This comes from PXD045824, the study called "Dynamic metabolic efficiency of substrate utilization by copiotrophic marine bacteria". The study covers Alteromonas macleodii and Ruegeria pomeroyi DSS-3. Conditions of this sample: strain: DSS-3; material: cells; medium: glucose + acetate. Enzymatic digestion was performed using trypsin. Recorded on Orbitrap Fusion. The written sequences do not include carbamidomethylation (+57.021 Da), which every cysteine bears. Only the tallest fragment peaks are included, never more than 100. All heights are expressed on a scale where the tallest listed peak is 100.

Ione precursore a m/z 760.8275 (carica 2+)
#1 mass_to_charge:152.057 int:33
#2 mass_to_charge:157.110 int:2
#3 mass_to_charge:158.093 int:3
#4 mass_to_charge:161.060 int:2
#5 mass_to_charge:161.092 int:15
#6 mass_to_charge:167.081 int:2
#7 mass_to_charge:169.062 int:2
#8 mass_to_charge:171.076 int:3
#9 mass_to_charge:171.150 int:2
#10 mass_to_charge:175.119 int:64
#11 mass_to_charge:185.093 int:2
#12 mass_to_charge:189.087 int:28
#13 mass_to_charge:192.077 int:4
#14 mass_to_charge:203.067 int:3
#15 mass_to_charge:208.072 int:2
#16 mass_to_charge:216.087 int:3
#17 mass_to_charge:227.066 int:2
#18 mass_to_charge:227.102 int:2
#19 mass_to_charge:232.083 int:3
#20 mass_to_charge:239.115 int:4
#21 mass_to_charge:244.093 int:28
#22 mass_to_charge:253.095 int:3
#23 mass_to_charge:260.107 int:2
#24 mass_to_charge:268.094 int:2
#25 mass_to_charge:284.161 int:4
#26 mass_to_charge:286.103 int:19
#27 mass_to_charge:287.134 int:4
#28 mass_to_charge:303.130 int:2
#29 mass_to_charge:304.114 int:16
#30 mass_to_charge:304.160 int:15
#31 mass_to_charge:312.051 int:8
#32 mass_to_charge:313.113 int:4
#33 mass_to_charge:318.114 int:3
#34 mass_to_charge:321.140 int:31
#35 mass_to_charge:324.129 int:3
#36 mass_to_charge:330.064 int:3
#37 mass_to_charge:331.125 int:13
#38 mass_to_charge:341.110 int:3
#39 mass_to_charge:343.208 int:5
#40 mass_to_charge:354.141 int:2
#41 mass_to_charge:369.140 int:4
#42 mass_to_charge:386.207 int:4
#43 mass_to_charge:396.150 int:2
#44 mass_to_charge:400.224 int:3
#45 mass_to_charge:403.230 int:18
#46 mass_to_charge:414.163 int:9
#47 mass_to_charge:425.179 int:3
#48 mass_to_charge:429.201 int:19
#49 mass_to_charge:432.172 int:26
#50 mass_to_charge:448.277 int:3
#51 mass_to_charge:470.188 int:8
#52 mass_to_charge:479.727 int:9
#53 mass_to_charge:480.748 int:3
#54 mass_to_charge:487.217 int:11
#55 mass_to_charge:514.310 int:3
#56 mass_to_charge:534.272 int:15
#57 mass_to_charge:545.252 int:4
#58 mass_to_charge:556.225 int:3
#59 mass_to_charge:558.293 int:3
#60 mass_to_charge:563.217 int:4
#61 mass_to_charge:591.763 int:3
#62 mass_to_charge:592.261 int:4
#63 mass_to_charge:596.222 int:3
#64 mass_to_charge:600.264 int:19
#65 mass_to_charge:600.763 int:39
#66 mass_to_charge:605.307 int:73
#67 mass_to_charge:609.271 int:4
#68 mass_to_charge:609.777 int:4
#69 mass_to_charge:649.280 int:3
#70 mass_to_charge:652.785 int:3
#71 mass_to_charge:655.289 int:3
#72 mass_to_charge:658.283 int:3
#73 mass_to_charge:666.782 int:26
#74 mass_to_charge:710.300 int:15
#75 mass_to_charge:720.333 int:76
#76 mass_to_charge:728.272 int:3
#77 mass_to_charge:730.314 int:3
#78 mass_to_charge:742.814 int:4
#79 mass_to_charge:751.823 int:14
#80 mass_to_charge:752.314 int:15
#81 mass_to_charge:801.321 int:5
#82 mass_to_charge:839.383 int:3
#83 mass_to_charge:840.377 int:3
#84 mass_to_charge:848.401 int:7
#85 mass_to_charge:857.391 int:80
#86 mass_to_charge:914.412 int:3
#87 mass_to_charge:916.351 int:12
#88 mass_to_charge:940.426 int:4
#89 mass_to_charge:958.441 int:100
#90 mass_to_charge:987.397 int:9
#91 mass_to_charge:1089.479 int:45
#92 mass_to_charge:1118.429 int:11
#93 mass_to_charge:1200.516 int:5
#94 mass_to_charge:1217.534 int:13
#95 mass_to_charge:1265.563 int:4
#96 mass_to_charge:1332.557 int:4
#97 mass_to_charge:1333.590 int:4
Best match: TSDQMTHDAMVER
Certainty: high, 99%
Mods: none
Molecular formula: C59H97N19O24S2
Error: +0.6 ppm
Cleavages seen: 12 of 12
Taxon: Ruegeria pomeroyi
Observed mass: 1519.640 Da
Order not shown by the fragments: none
Peak labels: 958.441: y8 | 857.391: y7 | 720.333: y6 | 605.307: y5 | 175.119: y1 | 1089.479: y9 | 600.763: y10-NH3 2+ | 189.087: b2 | 244.093: internal-DQ | 432.172: b4 | 666.782: y11 2+ | 429.201: y7 2+ | 600.264: y10-H2O 2+ | 286.103: b3-H2O | 403.230: y3 | 304.114: b3 | 161.092: a2 | 304.160: y2 | 534.272: y4 | 710.300: y12 2+ | 752.314: precursor-NH3 2+ | 751.823: precursor-H2O 2+ | 1217.534: y10 | 331.125: internal-SDQ | 916.351: b8 | 1118.429: b10 | 479.727: y8 2+ | 414.163: b4-H2O | 987.397: b9 | 801.321: b7 | 1200.516: y10-NH3 | 563.217: b5 | 386.207: y3-NH3 | 940.426: y8-H2O | 239.115: internal-TH | 609.777: y10 2+ isotope | 545.252: y9 2+ | 313.113: internal-SDQ-H2O | 609.271: y10 2+ | 287.134: y2-NH3 | 1332.557: y11 | 840.377: y7-NH3 | 658.283: y11-NH3 2+ | 324.129: internal-HDA | 839.383: y7-H2O | 253.095: internal-HD | 203.067: internal-SD | 318.114: internal-DAM | 171.076: b2-H2O | 158.093: y1-NH3 | 425.179: internal-THDA | 354.141: internal-THD | 260.107: internal-QM | 157.110: y1-H2O